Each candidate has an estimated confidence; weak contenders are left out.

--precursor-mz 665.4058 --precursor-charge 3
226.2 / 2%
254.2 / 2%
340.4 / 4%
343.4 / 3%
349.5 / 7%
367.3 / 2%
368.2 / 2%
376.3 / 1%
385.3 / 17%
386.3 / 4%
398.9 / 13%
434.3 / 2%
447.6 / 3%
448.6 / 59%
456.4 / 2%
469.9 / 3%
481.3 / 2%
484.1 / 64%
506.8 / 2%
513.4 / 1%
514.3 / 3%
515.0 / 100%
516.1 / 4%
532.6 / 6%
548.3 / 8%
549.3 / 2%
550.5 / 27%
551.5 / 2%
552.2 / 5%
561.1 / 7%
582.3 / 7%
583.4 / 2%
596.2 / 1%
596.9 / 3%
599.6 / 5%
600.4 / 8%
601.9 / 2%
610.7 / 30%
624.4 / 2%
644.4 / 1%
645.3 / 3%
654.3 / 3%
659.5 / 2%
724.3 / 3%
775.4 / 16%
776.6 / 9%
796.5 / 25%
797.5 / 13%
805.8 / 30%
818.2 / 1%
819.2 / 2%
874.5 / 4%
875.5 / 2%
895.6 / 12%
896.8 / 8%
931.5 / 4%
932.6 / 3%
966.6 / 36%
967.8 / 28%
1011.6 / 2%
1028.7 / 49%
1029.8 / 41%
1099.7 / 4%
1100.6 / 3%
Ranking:
* (tmt)-IIGSPVVAPGVINYPLR (prob. 0.99)
Formula: C91[13C]4H157N22[15N]O23 | Calculated monoisotopic mass: 1993.1927 Da | Error: +1.4 ppm | Intensity explained: 77% | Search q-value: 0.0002
Fragment ions:
mz,ion
515.0,y(9)++
484.1,b(8)++
448.6,b(7)++
1028.7,y(9)+
966.6,b(8)+
610.7,b(11)++
805.8,b(14)++
550.5,y(10)++
796.5,b(6)+
385.3,y(3)+
775.4,y(6)+
398.9,b(6)++
797.5,b(6)+ isotope
895.6,b(7)+
776.6,y(6)+ isotope
548.3,y(4)+
600.4,b(4)+
582.3,b(4)-H2O+
1099.7,y(10)+
931.5,y(8)+
386.3,y(3)+ isotope
874.5,y(7)+
645.3,y(5)-NH3+
1100.6,y(10)+ isotope
549.3,y(4)+ isotope
583.4,b(4)-H2O+ isotope
456.4,b(2)+
368.2,y(3)-NH3+
875.5,y(7)+ isotope

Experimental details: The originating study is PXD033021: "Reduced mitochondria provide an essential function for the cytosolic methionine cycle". The sample under study is from Paratrimastix pyriformis. Conditions of this sample: material: cells; tmt channels: differential centrifugation subcellular fractions (LOPIT). Digestion: trypsin. Setup: Orbitrap Fusion, CID. MS2 resolution: low (0.5 m/z tolerance).